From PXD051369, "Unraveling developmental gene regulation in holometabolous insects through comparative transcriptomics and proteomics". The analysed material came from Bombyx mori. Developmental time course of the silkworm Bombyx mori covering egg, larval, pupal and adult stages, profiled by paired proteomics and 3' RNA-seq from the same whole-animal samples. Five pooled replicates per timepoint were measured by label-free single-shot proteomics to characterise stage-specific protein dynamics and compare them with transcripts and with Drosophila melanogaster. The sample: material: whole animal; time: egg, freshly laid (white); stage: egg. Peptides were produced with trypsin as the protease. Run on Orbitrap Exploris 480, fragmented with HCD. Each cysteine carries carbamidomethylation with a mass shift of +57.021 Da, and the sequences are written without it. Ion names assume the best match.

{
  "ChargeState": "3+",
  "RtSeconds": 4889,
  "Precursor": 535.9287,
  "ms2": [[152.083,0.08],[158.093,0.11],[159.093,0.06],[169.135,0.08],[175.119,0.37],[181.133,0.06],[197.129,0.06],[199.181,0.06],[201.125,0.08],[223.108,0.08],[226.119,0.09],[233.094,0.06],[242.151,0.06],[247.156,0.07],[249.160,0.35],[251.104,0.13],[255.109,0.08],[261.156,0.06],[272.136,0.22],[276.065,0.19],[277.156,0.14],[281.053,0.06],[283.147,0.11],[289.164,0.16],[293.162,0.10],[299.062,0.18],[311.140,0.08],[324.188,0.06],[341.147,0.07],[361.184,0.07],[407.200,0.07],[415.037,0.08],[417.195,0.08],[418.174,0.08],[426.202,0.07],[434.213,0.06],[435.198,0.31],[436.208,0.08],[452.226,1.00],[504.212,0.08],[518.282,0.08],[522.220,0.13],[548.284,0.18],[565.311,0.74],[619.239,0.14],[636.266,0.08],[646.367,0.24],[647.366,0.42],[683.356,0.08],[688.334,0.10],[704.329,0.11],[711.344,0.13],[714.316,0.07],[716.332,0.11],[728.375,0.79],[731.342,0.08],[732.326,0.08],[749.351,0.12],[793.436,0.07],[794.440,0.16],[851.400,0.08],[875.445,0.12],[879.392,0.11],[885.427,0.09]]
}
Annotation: none
Possible peptides: no peptide assigned